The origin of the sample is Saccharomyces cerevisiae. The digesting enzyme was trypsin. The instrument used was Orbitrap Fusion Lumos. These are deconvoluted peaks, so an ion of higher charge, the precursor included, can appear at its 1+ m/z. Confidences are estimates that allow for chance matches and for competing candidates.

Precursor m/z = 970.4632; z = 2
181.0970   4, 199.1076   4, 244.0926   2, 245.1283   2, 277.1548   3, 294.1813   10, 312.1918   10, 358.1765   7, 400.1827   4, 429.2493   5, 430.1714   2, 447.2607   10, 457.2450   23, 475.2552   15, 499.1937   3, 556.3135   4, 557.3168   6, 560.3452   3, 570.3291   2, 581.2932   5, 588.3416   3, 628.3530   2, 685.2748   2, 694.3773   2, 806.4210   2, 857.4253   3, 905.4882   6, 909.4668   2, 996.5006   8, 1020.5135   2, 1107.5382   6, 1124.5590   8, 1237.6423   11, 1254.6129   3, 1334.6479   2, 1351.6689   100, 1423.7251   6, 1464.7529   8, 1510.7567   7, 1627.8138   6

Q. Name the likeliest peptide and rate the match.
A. N[Deamidated]GAWSWIQSNTLGTEFK, 95%

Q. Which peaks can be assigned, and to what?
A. 1237.6423 [y11+], 294.1813 [y2+], 1124.5590 [y10+], 996.5006 [y9+], 1510.7567 [y13+], 1423.7251 [y12+], 1107.5382 [y10-NH3+], 581.2932 [y5+], 277.1548 [y2-NH3+], 499.1937 [b5-H2O+], 244.0926 [b3+], 694.3773 [y6+], 430.1714 [b4+], 685.2748 [b6-H2O+], 909.4668 [y8+]

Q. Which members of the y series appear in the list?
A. y2, y5, y6, y8, y9, y10, y11, y12 and y13.

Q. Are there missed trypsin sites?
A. No, none.

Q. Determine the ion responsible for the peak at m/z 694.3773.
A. m/z 694.3773 is due to y6+, that is, the last 6 residues (LGTEFK), charge 1+.

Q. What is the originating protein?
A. UBA domain-containing protein RUP1 (RUP1, Q12242), residues 555 to 571.